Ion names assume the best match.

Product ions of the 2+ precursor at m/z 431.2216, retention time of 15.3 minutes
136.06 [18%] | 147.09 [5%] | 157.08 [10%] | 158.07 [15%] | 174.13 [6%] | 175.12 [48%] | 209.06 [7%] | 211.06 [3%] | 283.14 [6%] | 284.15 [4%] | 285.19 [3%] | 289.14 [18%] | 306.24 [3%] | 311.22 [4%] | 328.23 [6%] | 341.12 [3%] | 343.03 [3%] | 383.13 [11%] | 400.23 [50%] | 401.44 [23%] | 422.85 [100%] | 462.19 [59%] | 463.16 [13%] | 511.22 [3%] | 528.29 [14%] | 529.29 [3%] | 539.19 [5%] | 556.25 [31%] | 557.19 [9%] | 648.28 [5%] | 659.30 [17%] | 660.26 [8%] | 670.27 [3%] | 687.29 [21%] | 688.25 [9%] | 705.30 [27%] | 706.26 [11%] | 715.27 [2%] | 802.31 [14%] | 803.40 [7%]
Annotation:
- y1 +R, 175.12
- y2 +M, 306.24
- y4 +GV, 462.19
- y6 +AD, 648.28
- y7 +G, 705.30
- b4, 400.23
- b6 +GV, 556.25
- b7 +M, 687.29
- y1-H2O, 157.08
- y1-NH3, 158.07
- b4-NH3, 383.13
- b6-NH3, 539.19
- b7-NH3, 670.27
- a6, 528.29
- a7, 659.30
- y2-NH3 or y5^2, 289.14
- y4+i, 463.16
- b6+i, 557.19
- y7+i, 706.26
Best candidate: RGADGVMR (99%)
PTMs: none
Chemical formula: C33H60N14O11S
Calculated mass: 860.4287 Da
Cleavages seen: 5 of 7
Source protein: Phosphatidylinositol-binding clathrin assembly protein (Picalm, Q7M6Y3)
Taxon: Mus musculus
Observed mass: 860.429 Da

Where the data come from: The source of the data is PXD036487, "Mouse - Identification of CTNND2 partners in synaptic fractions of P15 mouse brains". This sample is of Mus musculus origin. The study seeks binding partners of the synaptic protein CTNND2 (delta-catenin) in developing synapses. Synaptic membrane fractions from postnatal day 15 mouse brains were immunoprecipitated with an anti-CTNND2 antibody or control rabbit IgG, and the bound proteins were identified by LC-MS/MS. Experimental condition: strain: Swiss; material: brain synaptic membrane fraction; time: postnatal day 15. Digestion was done with trypsin. MS2 spectra: HCD, acquired on Orbitrap Fusion. Fragment m/z values are accurate only to about 0.5.